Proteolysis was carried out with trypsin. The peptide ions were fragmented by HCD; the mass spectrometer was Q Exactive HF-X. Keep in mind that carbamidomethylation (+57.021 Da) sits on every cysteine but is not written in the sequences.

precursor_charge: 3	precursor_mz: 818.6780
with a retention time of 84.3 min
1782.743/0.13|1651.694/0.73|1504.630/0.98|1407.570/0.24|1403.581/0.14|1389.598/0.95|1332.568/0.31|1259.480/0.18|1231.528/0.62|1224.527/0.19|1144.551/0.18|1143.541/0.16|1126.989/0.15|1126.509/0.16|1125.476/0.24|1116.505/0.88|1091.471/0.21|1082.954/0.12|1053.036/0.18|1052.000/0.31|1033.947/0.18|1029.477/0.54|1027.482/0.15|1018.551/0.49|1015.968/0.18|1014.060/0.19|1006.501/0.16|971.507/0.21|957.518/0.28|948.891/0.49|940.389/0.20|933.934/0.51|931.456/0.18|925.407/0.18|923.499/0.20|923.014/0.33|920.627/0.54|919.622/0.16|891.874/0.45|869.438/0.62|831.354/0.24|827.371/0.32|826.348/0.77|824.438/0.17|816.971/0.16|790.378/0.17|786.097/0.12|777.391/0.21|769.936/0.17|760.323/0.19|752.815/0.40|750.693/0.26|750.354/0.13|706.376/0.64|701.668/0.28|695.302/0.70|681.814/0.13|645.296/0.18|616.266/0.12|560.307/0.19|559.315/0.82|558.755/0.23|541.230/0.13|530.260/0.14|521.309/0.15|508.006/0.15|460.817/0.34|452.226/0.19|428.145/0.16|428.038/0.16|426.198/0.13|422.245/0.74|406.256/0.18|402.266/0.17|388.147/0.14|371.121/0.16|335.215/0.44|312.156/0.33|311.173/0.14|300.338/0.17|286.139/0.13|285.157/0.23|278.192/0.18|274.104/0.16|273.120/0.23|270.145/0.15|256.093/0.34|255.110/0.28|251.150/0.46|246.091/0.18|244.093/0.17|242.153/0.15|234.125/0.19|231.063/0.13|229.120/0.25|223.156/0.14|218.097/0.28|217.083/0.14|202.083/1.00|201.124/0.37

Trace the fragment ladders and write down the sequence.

Precursor at m/z 818.6780 and 3+, hence neutral mass 2453.012 Da.

y-ion ladder, read starting at the C-terminus, from H2O plus a proton (19.018):
y ion 278.192: +259.174 = a gap of unknown composition
y ion 335.215: +57.023 = G
y ion 422.245: +87.030 = S
y ion 559.315: +137.070 = H
y ion 706.376: +147.061 = F
y ion 869.438: +163.062 = Y
y ion 1029.477: +160.039 = C(+57.02)
y ion 1116.505: +87.028 = S
y ion 1231.528: +115.023 = D
y ion 1332.568: +101.040 = T
y ion 1389.598: +57.030 = G
y ion 1504.630: +115.032 = D
y ion 1651.694: +147.064 = F
y ion 1782.743: +131.049 = M
Spacing between the final y ion and MH+: 671.28 = a gap of unknown composition

From the N-terminus, the b series, with one proton (1.007) as its origin:
b2 202.083: +201.076 = perhaps N + S (order unknown)
b3 273.120: +71.037 = A
b4 388.147: +115.027 = D

Given the precursor mass, the b ion at 388.147 and the y ion at 1782.743 break bonds that are 284.14 apart: perhaps F + H (order unknown)

Sequence with mass gaps: [201.076]AD[284.14]MFDGTDSCYFHSG[259.174].

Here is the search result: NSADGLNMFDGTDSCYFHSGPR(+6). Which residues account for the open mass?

NS weighs 201.075, for the gap of 201.076.
GLN weighs 284.148, for the gap of 284.14.
PR(+6) weighs 259.174, for the gap of 259.174.
Whole peptide: calculated 2453.011 Da, measured 2453.012.

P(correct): 99%
Peak identities:
278.192	y2 +PR(+6)
335.215	y3 +G
422.245	y4 +S
559.315	y5 +H
706.376	y6 +F
869.438	y7 +Y
1029.477	y8 +C
1116.505	y9 +S
558.755	y9(2+)
1231.528	y10 +D
616.266	y10(2+)
1332.568	y11 +T
1389.598	y12 +G
695.302	y12(2+)
1504.630	y13 +D
752.815	y13(2+)
1651.694	y14 +F
826.348	y14(2+)
1782.743	y15 +M
891.874	y15(2+)
948.891	y16(2+) +N
1033.947	y18(2+) +GL
1091.471	y19(2+) +D
1126.989	y20(2+) +A
202.083	b2 +NS
273.120	b3 +A
388.147	b4 +D
940.389	y16-NH3(2+)
1082.954	y19-NH3(2+)
255.110	b3-H2O
256.093	b3-NH3
371.121	b4-NH3
428.145	b5-NH3
541.230	b6-NH3
1407.570	b14-H2O
217.083	int(TD)
218.097	int(NM-CO)
244.093	int(ADG)
246.091	int(NM)
274.104	int(SAD)
285.157	int(GLN)
286.139	int(DGL)